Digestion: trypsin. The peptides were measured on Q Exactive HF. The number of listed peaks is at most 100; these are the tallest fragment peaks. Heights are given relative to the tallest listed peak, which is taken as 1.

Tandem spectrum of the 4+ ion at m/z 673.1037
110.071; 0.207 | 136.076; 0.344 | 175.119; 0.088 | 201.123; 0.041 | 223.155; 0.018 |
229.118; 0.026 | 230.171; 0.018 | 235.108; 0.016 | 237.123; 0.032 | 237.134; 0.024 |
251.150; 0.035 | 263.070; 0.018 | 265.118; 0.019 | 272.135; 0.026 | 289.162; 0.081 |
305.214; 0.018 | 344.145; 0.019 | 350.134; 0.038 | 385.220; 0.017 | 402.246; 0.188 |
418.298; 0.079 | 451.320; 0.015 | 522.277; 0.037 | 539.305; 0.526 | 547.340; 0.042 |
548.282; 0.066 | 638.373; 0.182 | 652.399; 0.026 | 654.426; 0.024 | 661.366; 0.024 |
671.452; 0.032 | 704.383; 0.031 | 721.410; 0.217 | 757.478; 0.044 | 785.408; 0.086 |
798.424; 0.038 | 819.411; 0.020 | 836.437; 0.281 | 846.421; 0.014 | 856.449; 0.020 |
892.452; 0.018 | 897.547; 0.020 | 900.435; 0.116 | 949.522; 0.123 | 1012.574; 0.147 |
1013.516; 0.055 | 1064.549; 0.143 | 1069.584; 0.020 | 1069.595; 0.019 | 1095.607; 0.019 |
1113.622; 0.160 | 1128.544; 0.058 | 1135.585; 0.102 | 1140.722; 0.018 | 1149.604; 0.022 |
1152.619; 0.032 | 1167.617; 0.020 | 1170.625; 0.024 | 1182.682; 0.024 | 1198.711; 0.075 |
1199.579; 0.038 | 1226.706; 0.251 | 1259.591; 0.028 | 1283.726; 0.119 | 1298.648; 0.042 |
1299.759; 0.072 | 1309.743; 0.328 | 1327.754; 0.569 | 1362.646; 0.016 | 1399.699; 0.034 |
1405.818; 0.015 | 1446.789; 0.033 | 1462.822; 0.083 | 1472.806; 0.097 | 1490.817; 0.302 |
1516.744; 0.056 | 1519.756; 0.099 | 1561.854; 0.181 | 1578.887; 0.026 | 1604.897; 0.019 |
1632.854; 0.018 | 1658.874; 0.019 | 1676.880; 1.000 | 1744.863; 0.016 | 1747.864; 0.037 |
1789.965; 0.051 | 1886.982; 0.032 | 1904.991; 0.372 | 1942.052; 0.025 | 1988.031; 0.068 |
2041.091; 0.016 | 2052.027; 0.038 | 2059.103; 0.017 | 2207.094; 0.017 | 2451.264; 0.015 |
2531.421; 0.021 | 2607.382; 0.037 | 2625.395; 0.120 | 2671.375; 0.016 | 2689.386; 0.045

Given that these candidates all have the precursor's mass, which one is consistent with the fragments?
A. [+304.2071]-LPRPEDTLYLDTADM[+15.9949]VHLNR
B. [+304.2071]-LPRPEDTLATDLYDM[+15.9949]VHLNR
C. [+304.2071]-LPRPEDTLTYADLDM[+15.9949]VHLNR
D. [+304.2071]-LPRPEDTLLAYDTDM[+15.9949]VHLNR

C: [+304.2071]-LPRPEDTLTYADLDM[+15.9949]VHLNR. Looking at matched b and y ions, we get 16 for A, 16 for B, 24 for C and 16 for D.

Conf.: high, 99%
Explained peaks:
  110.071 immonium H
  136.076 immonium Y
  175.119 y1
  201.123 internal-DL-CO
  223.155 internal-HL-CO
  229.118 internal-DL
  235.108 internal-YA
  237.123 internal-TY-CO
  237.134 internal-VH
  251.150 internal-HL
  263.070 internal-DM[+15.9949]
  265.118 internal-TY
  272.135 y2-NH3
  289.162 y2
  305.214 tag ion
  344.145 internal-DLD
  350.134 internal-YAD
  385.220 y3-NH3
  402.246 y3
  418.298 b1
  522.277 y4-NH3
  539.305 y4
  638.373 y5
  654.426 b3-NH3
  671.452 b3
  721.410 y6-CH4SO
  785.408 y6
  836.437 y7-CH4SO
  897.547 b5
  900.435 y7
  949.522 y8-CH4SO
  1012.574 b6
  1013.516 y8
  1064.549 y9-CH4SO
  1095.607 b7-H2O
  1113.622 b7
  1128.544 y9
  1135.585 b17-H2O++
  1198.711 a8
  1199.579 y10
  1226.706 b8
  1298.648 y11-CH4SO
  1299.759 a9
  1309.743 b9-H2O
  1327.754 b9
  1362.646 y11
  1399.699 y12-CH4SO
  1462.822 a10
  1472.806 b10-H2O
  1490.817 b10
  1561.854 b11
  1658.874 b12-H2O
  1676.880 b12
  1789.965 b13
  1886.982 b14-H2O
  1904.991 b14
  1988.031 b15-CH4SO
  2052.027 b15
  2689.386 precursor